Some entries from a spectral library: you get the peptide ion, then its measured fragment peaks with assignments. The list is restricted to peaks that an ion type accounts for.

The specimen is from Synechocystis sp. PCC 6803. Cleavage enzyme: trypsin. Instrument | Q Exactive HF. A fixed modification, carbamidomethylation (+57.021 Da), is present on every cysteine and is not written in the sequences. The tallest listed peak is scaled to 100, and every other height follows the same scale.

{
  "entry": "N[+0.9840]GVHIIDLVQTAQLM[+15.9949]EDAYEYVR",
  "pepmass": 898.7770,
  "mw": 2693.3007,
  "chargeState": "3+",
  "mass_to_charge": [101.071, 175.119, 301.149, 522.266, 566.294, 587.315, 635.349, 800.395, 863.458, 915.418, 962.534, 1044.464, 1191.497, 1304.577],
  "i": [24, 19, 17, 28, 20, 31, 21, 24, 68, 18, 100, 71, 29, 22],
  "annotation": ["immonium Q", "y1", "int QTA", "b5", "y4", "b11-18^2+", "b6", "y6", "b8", "y7", "b9", "y8", "y9", "y10"]
}
Probability correct: 90%